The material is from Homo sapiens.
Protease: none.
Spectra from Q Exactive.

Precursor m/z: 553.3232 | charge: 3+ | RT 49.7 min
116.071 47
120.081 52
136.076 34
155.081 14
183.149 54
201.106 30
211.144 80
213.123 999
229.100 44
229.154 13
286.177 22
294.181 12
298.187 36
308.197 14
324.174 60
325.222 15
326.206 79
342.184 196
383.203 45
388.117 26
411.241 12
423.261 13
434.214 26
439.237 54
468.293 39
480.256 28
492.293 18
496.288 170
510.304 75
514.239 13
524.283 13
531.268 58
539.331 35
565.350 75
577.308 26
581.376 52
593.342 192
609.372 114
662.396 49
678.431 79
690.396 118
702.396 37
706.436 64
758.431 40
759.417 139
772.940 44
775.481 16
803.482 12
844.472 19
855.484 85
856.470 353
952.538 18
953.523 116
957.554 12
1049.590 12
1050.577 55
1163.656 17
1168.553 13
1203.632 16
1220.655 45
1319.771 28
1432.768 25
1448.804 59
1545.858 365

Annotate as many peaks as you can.
229.154 -> y2 +PI, 326.206 -> y3 +P, 539.331 -> y5 +GR, 702.396 -> y6 +Y, 759.417 -> y7 +G, 856.470 -> y8 +P, 953.523 -> y9 +P, 1050.577 -> y10 +P, 1163.656 -> y11 +L, 1319.771 -> y12 +R, 772.940 -> y14(2+) +PQ, 211.144 -> b2 +IP, 308.197 -> y3-H2O, 183.149 -> a2, 434.214 -> int GYGR, 531.268 -> int PGYGR, 136.076 -> immonium Y

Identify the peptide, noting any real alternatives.
IPQRLPPPGYGRPPI
Confidence: very high

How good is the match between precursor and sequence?
The deviation from the calculated m/z of 553.3227 is +0.8 ppm.